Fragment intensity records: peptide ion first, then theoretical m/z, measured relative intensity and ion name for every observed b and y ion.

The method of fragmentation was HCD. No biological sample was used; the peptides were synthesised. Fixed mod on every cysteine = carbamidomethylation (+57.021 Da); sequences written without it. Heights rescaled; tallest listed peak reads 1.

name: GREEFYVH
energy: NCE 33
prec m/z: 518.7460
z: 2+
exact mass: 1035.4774
mz:156.08, RelativeIntensity:1.00, ann:y1; mz:214.13, RelativeIntensity:0.01, ann:b2
mz:255.15, RelativeIntensity:0.10, ann:y2; mz:343.17, RelativeIntensity:0.01, ann:b3
mz:418.21, RelativeIntensity:0.02, ann:y3; mz:472.22, RelativeIntensity:0.07, ann:b4
mz:565.28, RelativeIntensity:0.01, ann:y4; mz:619.28, RelativeIntensity:0.19, ann:b5
mz:782.35, RelativeIntensity:0.48, ann:b6; mz:881.42, RelativeIntensity:0.41, ann:b7

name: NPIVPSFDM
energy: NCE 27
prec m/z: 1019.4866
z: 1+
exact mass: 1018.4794
mz:212.10, RelativeIntensity:0.15, ann:b2; mz:265.09, RelativeIntensity:0.02, ann:y2
mz:325.19, RelativeIntensity:0.74, ann:b3; mz:412.15, RelativeIntensity:0.05, ann:y3
mz:424.26, RelativeIntensity:0.43, ann:b4; mz:499.19, RelativeIntensity:0.02, ann:y4
mz:596.24, RelativeIntensity:1.00, ann:y5; mz:608.34, RelativeIntensity:0.01, ann:b6
mz:695.31, RelativeIntensity:0.19, ann:y6; mz:755.41, RelativeIntensity:0.02, ann:b7
mz:870.44, RelativeIntensity:0.01, ann:b8; mz:905.44, RelativeIntensity:0.04, ann:y8

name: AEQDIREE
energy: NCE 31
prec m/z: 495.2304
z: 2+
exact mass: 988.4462
mz:148.06, RelativeIntensity:0.05, ann:y1; mz:201.09, RelativeIntensity:0.40, ann:b2
mz:329.15, RelativeIntensity:0.04, ann:b3; mz:395.19, RelativeIntensity:0.04, ann:y6²⁺
mz:433.20, RelativeIntensity:0.39, ann:y3; mz:444.17, RelativeIntensity:0.04, ann:b4
mz:546.29, RelativeIntensity:0.81, ann:y4; mz:661.32, RelativeIntensity:0.73, ann:y5
mz:789.37, RelativeIntensity:1.00, ann:y6; mz:918.42, RelativeIntensity:0.05, ann:y7

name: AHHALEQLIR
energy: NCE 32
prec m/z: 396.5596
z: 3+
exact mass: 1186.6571
mz:173.58, RelativeIntensity:0.05, ann:b3²⁺; mz:175.12, RelativeIntensity:1.00, ann:y1
mz:201.15, RelativeIntensity:0.02, ann:y3²⁺; mz:209.10, RelativeIntensity:0.84, ann:b2
mz:265.65, RelativeIntensity:0.11, ann:b5²⁺; mz:288.20, RelativeIntensity:0.66, ann:y2
mz:330.17, RelativeIntensity:0.15, ann:b6²⁺; mz:346.16, RelativeIntensity:0.98, ann:b3
mz:394.20, RelativeIntensity:0.03, ann:b7²⁺; mz:401.29, RelativeIntensity:0.93, ann:y3
mz:417.20, RelativeIntensity:0.88, ann:b4; mz:490.29, RelativeIntensity:0.03, ann:y8²⁺
mz:529.35, RelativeIntensity:0.76, ann:y4; mz:530.28, RelativeIntensity:0.21, ann:b5
mz:658.39, RelativeIntensity:0.44, ann:y5; mz:659.33, RelativeIntensity:0.08, ann:b6
mz:771.47, RelativeIntensity:0.06, ann:y6; mz:787.38, RelativeIntensity:0.04, ann:b7
mz:842.51, RelativeIntensity:0.09, ann:y7

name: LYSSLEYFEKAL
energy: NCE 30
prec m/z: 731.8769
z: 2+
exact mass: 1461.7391
mz:132.10, RelativeIntensity:0.22, ann:y1; mz:203.14, RelativeIntensity:0.18, ann:y2
mz:277.15, RelativeIntensity:1.00, ann:b2; mz:331.23, RelativeIntensity:0.48, ann:y3
mz:364.19, RelativeIntensity:0.23, ann:b3; mz:451.22, RelativeIntensity:0.09, ann:b4
mz:460.28, RelativeIntensity:0.28, ann:y4; mz:564.30, RelativeIntensity:0.03, ann:b5
mz:607.34, RelativeIntensity:0.33, ann:y5; mz:693.35, RelativeIntensity:0.07, ann:b6
mz:770.41, RelativeIntensity:0.33, ann:y6; mz:899.45, RelativeIntensity:0.35, ann:y7
mz:1012.53, RelativeIntensity:0.15, ann:y8; mz:1099.57, RelativeIntensity:0.23, ann:y9
mz:1186.60, RelativeIntensity:0.96, ann:y10; mz:1331.65, RelativeIntensity:0.07, ann:b11
mz:1349.66, RelativeIntensity:0.23, ann:y11

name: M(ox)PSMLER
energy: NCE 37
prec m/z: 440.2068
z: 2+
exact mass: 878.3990
mz:175.12, RelativeIntensity:1.00, ann:y1; mz:245.10, RelativeIntensity:0.12, ann:b2
mz:304.16, RelativeIntensity:0.48, ann:y2; mz:366.69, RelativeIntensity:0.11, ann:y6²⁺
mz:417.25, RelativeIntensity:0.63, ann:y3; mz:548.29, RelativeIntensity:0.49, ann:y4
mz:635.32, RelativeIntensity:0.84, ann:y5; mz:732.37, RelativeIntensity:0.53, ann:y6

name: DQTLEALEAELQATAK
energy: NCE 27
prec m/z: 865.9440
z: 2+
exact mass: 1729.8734
mz:147.11, RelativeIntensity:0.07, ann:y1; mz:218.15, RelativeIntensity:0.16, ann:y2
mz:244.09, RelativeIntensity:0.70, ann:b2; mz:319.20, RelativeIntensity:0.24, ann:y3
mz:345.14, RelativeIntensity:0.67, ann:b3; mz:390.23, RelativeIntensity:0.37, ann:y4
mz:458.22, RelativeIntensity:0.19, ann:b4; mz:518.29, RelativeIntensity:0.27, ann:y5
mz:587.27, RelativeIntensity:0.27, ann:b5; mz:631.38, RelativeIntensity:0.29, ann:y6
mz:658.30, RelativeIntensity:0.35, ann:b6; mz:693.88, RelativeIntensity:0.01, ann:y13²⁺
mz:744.40, RelativeIntensity:0.03, ann:y14²⁺; mz:760.42, RelativeIntensity:0.37, ann:y7
mz:771.39, RelativeIntensity:0.18, ann:b7; mz:831.46, RelativeIntensity:0.76, ann:y8
mz:900.43, RelativeIntensity:0.11, ann:b8; mz:960.50, RelativeIntensity:1.00, ann:y9
mz:971.47, RelativeIntensity:0.07, ann:b9; mz:1073.58, RelativeIntensity:0.74, ann:y10
mz:1100.51, RelativeIntensity:0.07, ann:b10; mz:1144.62, RelativeIntensity:0.80, ann:y11
mz:1213.59, RelativeIntensity:0.03, ann:b11; mz:1273.66, RelativeIntensity:0.81, ann:y12
mz:1386.75, RelativeIntensity:0.24, ann:y13; mz:1412.69, RelativeIntensity:0.03, ann:b13
mz:1487.80, RelativeIntensity:0.18, ann:y14

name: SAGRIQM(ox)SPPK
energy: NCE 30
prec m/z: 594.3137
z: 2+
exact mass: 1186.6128
mz:244.17, RelativeIntensity:0.25, ann:y2; mz:341.22, RelativeIntensity:1.00, ann:y3
mz:424.21, RelativeIntensity:0.25, ann:b8²⁺; mz:428.25, RelativeIntensity:0.12, ann:y4
mz:472.73, RelativeIntensity:0.12, ann:b9²⁺; mz:847.41, RelativeIntensity:0.75, ann:b8

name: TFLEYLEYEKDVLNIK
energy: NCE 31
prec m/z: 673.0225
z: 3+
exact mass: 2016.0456
mz:147.11, RelativeIntensity:0.08, ann:y1; mz:249.12, RelativeIntensity:0.57, ann:b2
mz:260.20, RelativeIntensity:0.07, ann:y2; mz:362.21, RelativeIntensity:0.07, ann:b3
mz:374.24, RelativeIntensity:0.09, ann:y3; mz:415.26, RelativeIntensity:0.02, ann:y7²⁺
mz:487.32, RelativeIntensity:0.06, ann:y4; mz:491.25, RelativeIntensity:0.01, ann:b4
mz:561.31, RelativeIntensity:0.05, ann:y9²⁺; mz:586.39, RelativeIntensity:0.07, ann:y5
mz:625.83, RelativeIntensity:0.08, ann:y10²⁺; mz:682.38, RelativeIntensity:0.16, ann:y11²⁺
mz:701.42, RelativeIntensity:0.07, ann:y6; mz:763.91, RelativeIntensity:0.44, ann:y12²⁺
mz:828.43, RelativeIntensity:0.52, ann:y13²⁺; mz:884.97, RelativeIntensity:1.00, ann:y14²⁺
mz:958.56, RelativeIntensity:0.11, ann:y8; mz:1121.62, RelativeIntensity:0.12, ann:y9
mz:1250.66, RelativeIntensity:0.10, ann:y10; mz:1363.75, RelativeIntensity:0.03, ann:y11
mz:1526.81, RelativeIntensity:0.02, ann:y12

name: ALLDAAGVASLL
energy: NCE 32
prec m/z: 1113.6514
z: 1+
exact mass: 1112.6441
mz:185.13, RelativeIntensity:0.33, ann:b2; mz:245.19, RelativeIntensity:0.08, ann:y2
mz:298.21, RelativeIntensity:0.16, ann:b3; mz:332.22, RelativeIntensity:0.06, ann:y3
mz:403.26, RelativeIntensity:0.05, ann:y4; mz:413.24, RelativeIntensity:0.55, ann:b4
mz:484.28, RelativeIntensity:0.55, ann:b5; mz:502.32, RelativeIntensity:0.01, ann:y5
mz:555.31, RelativeIntensity:0.44, ann:b6; mz:559.34, RelativeIntensity:0.03, ann:y6
mz:612.34, RelativeIntensity:1.00, ann:b7; mz:630.38, RelativeIntensity:0.03, ann:y7
mz:711.40, RelativeIntensity:0.66, ann:b8; mz:782.44, RelativeIntensity:0.17, ann:b9
mz:869.47, RelativeIntensity:0.07, ann:b10

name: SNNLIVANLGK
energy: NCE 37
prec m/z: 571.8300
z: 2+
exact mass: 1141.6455
mz:147.11, RelativeIntensity:0.07, ann:y1; mz:202.08, RelativeIntensity:1.00, ann:b2
mz:204.13, RelativeIntensity:0.33, ann:y2; mz:316.13, RelativeIntensity:0.50, ann:b3
mz:317.22, RelativeIntensity:0.28, ann:y3; mz:429.21, RelativeIntensity:0.17, ann:b4
mz:431.26, RelativeIntensity:0.27, ann:y4; mz:502.30, RelativeIntensity:0.49, ann:y5
mz:542.29, RelativeIntensity:0.02, ann:b5; mz:601.37, RelativeIntensity:0.73, ann:y6
mz:714.45, RelativeIntensity:0.54, ann:y7; mz:827.53, RelativeIntensity:0.10, ann:y8
mz:941.58, RelativeIntensity:0.06, ann:y9

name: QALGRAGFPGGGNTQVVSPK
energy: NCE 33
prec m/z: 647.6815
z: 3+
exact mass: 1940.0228
mz:147.11, RelativeIntensity:0.21, ann:y1; mz:200.10, RelativeIntensity:0.14, ann:b2
mz:244.17, RelativeIntensity:1.00, ann:y2; mz:313.19, RelativeIntensity:0.10, ann:b3
mz:331.20, RelativeIntensity:0.88, ann:y3; mz:430.27, RelativeIntensity:0.26, ann:y4
mz:529.33, RelativeIntensity:0.26, ann:y5; mz:570.80, RelativeIntensity:0.61, ann:y12²⁺
mz:642.83, RelativeIntensity:0.09, ann:b14²⁺; mz:644.34, RelativeIntensity:0.04, ann:y13²⁺
mz:654.37, RelativeIntensity:0.09, ann:b7; mz:657.39, RelativeIntensity:0.17, ann:y6
mz:758.44, RelativeIntensity:0.21, ann:y7; mz:786.42, RelativeIntensity:0.09, ann:y16²⁺
mz:801.44, RelativeIntensity:0.53, ann:b8; mz:805.92, RelativeIntensity:0.03, ann:b17²⁺
mz:814.93, RelativeIntensity:0.17, ann:y17²⁺; mz:871.47, RelativeIntensity:0.51, ann:y18²⁺
mz:872.48, RelativeIntensity:0.19, ann:y8; mz:906.99, RelativeIntensity:0.14, ann:y19²⁺
mz:929.51, RelativeIntensity:0.10, ann:y9; mz:955.51, RelativeIntensity:0.04, ann:b10
mz:986.53, RelativeIntensity:0.19, ann:y10; mz:1012.53, RelativeIntensity:0.01, ann:b11
mz:1043.55, RelativeIntensity:0.45, ann:y11; mz:1069.55, RelativeIntensity:0.04, ann:b12
mz:1140.60, RelativeIntensity:0.22, ann:y12